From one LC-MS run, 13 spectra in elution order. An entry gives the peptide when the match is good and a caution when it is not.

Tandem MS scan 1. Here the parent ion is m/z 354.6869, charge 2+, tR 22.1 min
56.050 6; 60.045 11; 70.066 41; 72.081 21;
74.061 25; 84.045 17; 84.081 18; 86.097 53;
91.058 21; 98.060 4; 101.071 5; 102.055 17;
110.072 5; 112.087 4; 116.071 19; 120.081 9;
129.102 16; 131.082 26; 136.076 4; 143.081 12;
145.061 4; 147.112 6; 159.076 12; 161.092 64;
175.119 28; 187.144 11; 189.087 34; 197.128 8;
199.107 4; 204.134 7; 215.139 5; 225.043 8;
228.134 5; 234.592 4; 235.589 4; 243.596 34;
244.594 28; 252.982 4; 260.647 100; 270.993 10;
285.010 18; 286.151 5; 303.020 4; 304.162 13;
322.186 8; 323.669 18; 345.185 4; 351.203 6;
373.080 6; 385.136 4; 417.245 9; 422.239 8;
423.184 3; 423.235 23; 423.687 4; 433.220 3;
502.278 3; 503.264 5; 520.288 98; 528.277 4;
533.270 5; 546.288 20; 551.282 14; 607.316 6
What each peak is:
- y1, 147.112
- y3, 351.203
- y4, 422.239
- y6, 607.316
- y6 2+, 304.162
- y1-H2O, 129.102
- a1, 74.061
- immonium K-NH3, 84.081
- immonium F, 120.081
Possible sequences:
1. TNAAGFK (prob. 0.50)

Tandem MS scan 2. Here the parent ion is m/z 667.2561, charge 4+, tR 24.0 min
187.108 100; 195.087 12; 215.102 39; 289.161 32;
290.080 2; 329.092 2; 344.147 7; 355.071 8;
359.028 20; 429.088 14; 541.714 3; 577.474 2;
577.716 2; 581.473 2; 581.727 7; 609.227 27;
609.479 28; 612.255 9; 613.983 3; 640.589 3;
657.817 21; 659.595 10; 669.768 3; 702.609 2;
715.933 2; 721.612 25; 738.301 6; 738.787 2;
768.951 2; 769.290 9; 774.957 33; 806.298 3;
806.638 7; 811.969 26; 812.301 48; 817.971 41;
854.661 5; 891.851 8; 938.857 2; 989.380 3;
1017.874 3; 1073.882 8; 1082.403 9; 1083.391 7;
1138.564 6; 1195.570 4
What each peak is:
- y2, 289.161
- y9 2+, 612.255
- y10 2+, 669.768
- y11 2+, 738.301
- y13 2+, 891.851
- y14 3+, 640.589
- y15 3+, 659.595
- y16 3+, 702.609
- y17 3+, 721.612
- y18 3+, 774.957
- y18 4+, 581.473
- y19 3+, 817.971
- b2, 215.102
- b3, 344.147
- a2, 187.108
- int(GH), 195.087
- int(EC[+57.0215]), 290.080
Possible sequences:
1. DVEC[+57.0215]GEGHFC[+57.0215]HDNQTC[+57.0215]C[+57.0215]RDNR (prob. 0.98)
Calculated mass: 2664.9911 Da
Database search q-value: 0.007
From protein: Progranulin (GRN, P28799)
Position in protein: 518-538

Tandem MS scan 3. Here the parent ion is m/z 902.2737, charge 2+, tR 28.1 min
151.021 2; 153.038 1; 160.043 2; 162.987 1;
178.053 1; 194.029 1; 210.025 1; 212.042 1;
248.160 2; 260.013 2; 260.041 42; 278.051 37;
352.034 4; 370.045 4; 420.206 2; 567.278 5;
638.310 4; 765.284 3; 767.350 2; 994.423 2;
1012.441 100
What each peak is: no assignments
Possible sequences: no confident match

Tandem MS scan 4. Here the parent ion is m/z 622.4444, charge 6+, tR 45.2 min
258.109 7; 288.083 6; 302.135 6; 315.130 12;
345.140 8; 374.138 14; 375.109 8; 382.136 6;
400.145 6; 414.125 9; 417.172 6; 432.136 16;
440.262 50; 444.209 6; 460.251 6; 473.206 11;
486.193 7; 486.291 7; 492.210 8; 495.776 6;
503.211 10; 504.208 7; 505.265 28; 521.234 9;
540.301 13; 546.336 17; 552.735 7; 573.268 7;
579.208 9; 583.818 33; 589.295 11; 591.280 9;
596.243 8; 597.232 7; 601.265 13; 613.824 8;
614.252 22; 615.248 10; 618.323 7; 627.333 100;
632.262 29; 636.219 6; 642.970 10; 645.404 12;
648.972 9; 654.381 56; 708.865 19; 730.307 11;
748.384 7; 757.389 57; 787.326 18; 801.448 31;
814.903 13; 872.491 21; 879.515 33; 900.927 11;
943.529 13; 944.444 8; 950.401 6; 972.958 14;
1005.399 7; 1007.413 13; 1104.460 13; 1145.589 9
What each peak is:
- y5, 546.336
- y6, 645.404
- y8, 879.515
- y8 2+, 440.262
- y10 2+, 540.301
- y11 2+, 583.818
- y12 2+, 627.333
- y13 2+, 708.865
- y14 2+, 757.389
- y14 3+, 505.265
- y15 2+, 814.903
- y17 2+, 900.927
- y18 2+, 944.444
- y19 2+, 972.958
- y19 3+, 648.972
- b5, 417.172
- b6, 504.208
- b7, 632.262
- b10, 1005.399
- b11, 1104.460
- y9-H2O 2+, 495.776
- y12-H2O 2+, 618.323
- y14-H2O 2+, 748.384
- b5-NH3, 400.145
- b6-H2O, 486.193
- b7-H2O, 614.252
- int(QE), 258.109
- int(GDD), 288.083
- int(QEG), 315.130
- int(PM[+15.9949]E), 374.138
- int(PM[+15.9949]EV), 473.206
- int(PM[+15.9949]EVQ), 601.265
- int(PM[+15.9949]EVQE), 730.307
Possible sequences:
1. QGSGSSQPM[+15.9949]EVQEGYGFGSGDDPYSSAEPHVSGVKR (prob. 0.90)
Calculated mass: 3728.6285 Da
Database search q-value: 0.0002
From protein: Transcription intermediary factor 1-beta (TRIM28, Q13263)
Position in protein: 435-470

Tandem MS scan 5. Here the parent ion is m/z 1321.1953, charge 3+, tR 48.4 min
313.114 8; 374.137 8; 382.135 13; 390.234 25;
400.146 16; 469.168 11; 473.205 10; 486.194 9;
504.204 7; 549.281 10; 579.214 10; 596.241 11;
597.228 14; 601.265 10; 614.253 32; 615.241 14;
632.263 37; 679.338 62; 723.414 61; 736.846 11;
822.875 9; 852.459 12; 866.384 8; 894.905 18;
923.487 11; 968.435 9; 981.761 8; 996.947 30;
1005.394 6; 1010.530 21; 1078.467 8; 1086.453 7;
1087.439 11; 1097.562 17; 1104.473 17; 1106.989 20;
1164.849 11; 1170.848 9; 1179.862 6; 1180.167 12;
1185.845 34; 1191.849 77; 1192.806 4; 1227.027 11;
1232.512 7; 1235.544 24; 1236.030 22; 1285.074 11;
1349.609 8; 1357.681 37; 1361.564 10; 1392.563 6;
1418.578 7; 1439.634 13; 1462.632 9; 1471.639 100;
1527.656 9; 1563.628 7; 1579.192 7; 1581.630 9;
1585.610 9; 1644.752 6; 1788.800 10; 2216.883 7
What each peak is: no assignments
Possible sequences: none found

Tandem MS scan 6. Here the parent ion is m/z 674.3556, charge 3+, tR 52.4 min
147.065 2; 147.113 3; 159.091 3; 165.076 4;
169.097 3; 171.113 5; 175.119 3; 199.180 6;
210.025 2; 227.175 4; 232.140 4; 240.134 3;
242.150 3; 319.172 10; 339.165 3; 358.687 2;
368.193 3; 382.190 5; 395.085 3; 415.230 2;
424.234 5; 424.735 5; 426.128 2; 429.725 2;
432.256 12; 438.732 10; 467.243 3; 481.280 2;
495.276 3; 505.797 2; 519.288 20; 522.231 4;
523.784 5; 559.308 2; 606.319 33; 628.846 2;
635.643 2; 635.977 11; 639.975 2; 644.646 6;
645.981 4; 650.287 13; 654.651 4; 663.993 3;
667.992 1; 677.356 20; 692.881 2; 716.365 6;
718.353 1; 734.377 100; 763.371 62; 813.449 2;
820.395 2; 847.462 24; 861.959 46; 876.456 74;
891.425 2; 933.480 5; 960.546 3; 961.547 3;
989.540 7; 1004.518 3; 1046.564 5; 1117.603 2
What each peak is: no assignments
Possible sequences: none found

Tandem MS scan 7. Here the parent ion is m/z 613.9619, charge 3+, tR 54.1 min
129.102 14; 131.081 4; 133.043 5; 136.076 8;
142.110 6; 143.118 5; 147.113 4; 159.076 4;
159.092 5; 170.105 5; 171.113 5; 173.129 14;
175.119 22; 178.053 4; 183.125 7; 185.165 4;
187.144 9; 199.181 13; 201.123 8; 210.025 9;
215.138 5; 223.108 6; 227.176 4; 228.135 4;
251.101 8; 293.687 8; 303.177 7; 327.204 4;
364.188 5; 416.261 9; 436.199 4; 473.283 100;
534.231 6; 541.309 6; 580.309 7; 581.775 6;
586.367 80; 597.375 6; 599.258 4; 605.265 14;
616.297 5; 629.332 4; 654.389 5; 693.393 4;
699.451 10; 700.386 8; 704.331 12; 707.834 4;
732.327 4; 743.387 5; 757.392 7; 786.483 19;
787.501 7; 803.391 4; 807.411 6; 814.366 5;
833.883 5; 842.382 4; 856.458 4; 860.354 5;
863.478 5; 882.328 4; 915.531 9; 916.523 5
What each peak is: no assignments
Possible sequences: not identified

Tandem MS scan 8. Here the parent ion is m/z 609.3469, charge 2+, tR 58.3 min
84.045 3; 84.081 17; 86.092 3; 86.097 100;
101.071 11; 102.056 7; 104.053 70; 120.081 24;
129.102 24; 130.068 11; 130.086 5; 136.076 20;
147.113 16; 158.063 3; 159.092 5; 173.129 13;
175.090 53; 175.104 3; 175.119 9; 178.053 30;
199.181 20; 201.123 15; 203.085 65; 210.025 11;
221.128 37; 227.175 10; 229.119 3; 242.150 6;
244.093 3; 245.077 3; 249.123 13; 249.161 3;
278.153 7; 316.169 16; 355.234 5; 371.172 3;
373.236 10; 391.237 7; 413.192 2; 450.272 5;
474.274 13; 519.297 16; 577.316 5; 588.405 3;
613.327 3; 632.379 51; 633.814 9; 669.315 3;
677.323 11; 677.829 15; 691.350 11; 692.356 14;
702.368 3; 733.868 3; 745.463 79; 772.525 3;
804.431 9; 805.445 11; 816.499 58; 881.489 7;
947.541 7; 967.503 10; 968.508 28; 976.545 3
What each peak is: no assignments
Possible sequences: unknown

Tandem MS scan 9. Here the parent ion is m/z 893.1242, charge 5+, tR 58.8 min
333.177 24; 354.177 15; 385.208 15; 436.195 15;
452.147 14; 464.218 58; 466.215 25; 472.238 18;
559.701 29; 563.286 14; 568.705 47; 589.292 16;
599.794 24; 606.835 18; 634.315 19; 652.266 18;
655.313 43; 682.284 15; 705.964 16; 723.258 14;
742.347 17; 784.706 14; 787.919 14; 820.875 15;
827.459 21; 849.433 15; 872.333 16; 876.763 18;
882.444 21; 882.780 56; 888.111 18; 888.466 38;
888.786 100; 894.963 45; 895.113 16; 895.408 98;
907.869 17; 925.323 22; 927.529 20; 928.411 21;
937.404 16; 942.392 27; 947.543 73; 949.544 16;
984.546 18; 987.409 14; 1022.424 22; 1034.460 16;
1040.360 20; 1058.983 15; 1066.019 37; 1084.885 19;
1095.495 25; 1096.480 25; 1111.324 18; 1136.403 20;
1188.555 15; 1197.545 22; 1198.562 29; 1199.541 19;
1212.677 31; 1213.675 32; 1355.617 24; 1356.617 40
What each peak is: no assignments
Possible sequences: no peptide assigned

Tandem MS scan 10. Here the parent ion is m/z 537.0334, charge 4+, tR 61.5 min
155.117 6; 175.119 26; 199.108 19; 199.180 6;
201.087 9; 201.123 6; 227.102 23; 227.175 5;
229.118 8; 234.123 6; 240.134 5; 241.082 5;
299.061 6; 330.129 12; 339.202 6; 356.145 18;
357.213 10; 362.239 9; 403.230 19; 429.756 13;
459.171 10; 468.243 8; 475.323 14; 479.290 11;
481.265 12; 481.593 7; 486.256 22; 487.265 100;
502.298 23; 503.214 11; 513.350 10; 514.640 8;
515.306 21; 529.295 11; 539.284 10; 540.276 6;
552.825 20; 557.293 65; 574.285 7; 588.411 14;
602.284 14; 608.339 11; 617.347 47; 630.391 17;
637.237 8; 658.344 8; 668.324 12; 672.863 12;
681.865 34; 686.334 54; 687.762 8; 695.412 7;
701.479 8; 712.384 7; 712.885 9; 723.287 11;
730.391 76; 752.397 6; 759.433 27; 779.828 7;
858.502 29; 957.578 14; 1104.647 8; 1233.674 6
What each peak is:
- y1, 175.119
- y3, 403.230
- y4, 502.298
- y5, 630.391
- y6, 759.433
- y7, 858.502
- y7 2+, 429.756
- y8, 957.578
- y8 2+, 479.290
- y9, 1104.647
- y9 2+, 552.825
- y10, 1233.674
- y10 2+, 617.347
- y11 2+, 681.865
- y12 2+, 730.391
- y12 3+, 487.265
- b3, 357.213
- b4, 486.256
- b5, 557.293
- b6, 686.334
- y10-H2O 2+, 608.339
- y11-H2O 2+, 672.863
- b3-H2O, 339.202
- b4-H2O, 468.243
- b5-H2O, 539.284
- b6-H2O, 668.324
- a5, 529.295
- a6, 658.344
- int(EP-CO), 199.108
- int(EA), 201.087
- int(VE-CO), 201.123
- int(EP), 227.102
- int(VE), 229.118
- int(EEA), 330.129
- int(EPE), 356.145
- int(EEAE), 459.171
- int(PEEF), 503.214
- int(PEEFV), 602.284
Possible sequences:
1. KVEEAEPEEFVVEKVLDR (prob. 0.99)
Calculated mass: 2144.1001 Da
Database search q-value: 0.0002
From protein: Chromobox protein homolog 3 (CBX3, Q13185)
Position in protein: 21-38

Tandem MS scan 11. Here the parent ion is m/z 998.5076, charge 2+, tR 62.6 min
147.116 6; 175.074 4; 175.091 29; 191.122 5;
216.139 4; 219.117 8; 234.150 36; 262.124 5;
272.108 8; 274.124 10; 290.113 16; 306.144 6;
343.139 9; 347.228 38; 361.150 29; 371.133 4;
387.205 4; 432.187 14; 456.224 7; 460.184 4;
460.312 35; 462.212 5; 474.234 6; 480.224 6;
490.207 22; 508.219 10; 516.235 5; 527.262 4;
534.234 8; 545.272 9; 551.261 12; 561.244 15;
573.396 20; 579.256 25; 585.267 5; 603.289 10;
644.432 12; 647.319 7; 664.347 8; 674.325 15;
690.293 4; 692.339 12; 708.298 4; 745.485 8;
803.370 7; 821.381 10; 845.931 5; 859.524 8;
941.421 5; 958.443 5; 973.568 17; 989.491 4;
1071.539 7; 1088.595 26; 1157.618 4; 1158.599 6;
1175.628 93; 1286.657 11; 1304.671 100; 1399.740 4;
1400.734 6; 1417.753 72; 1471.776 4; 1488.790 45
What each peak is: no assignments
Possible sequences: unknown

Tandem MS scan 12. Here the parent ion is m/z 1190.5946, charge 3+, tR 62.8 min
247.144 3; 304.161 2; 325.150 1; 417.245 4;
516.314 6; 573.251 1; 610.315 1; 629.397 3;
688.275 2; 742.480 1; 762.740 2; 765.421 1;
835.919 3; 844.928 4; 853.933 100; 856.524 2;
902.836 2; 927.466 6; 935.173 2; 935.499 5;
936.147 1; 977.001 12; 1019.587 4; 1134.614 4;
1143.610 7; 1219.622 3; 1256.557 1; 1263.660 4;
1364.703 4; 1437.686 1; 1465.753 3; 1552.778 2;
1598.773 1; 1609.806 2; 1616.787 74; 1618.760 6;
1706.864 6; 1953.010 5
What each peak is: no assignments
Possible sequences: none found

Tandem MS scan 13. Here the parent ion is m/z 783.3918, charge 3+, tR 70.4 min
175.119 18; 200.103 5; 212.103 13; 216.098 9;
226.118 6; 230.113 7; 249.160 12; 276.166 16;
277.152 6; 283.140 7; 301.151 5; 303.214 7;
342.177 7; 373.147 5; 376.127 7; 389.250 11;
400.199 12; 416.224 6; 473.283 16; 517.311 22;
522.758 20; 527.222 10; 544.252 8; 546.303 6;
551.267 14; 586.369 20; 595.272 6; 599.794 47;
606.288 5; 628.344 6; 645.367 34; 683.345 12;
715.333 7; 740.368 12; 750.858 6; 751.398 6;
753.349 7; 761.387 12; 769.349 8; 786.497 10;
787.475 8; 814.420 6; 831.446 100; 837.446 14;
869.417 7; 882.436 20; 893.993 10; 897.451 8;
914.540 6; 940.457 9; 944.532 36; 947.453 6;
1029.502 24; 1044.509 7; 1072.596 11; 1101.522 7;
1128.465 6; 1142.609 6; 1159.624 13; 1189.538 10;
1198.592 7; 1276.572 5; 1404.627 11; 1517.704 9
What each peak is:
- y1, 175.119
- y2, 276.166
- y3, 389.250
- y4, 517.311
- y5, 645.367
- y6, 831.446
- y6 2+, 416.224
- y7, 944.532
- y8, 1072.596
- y9, 1159.624
- b2, 277.152
- b6, 769.349
- b7, 882.436
- b8, 1029.502
- b9, 1189.538
- b9 2+, 595.272
- b10, 1276.572
- b11, 1404.627
- b12, 1517.704
- y5-NH3, 628.344
- y6-NH3, 814.420
- y9-NH3, 1142.609
- a2, 249.160
- int(SQ), 216.098
- int(C[+57.0215]SQ), 376.127
- int(PHEEL), 606.288
Possible sequences:
1. YLPHEELFC[+57.0215]SQIWQQITR (prob. 0.99)
Calculated mass: 2347.1419 Da
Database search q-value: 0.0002
From protein: Zinc finger protein 45 (ZNF45, Q02386)
Position in protein: 96-113

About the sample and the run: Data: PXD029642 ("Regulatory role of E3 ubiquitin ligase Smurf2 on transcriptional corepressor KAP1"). Material from Homo sapiens was analysed. The study asks how the E3 ubiquitin ligase SMURF2 binds, ubiquitinates and regulates the transcriptional corepressor KAP1. FLAG-KAP1 was co-expressed in HEK293T cells with wild-type SMURF2, catalytically inactive SMURF2 (CG) or an empty MYC vector. FLAG-KAP1 complexes were immunoprecipitated and analysed by mass spectrometry to define the KAP1 interactome and its ubiquitination. The sample: strain: HEK293T; material: cells; genotype: FLAG-KAP1 overexpression. The digest was prepared with trypsin. Instrument: Q Exactive; fragmentation: HCD.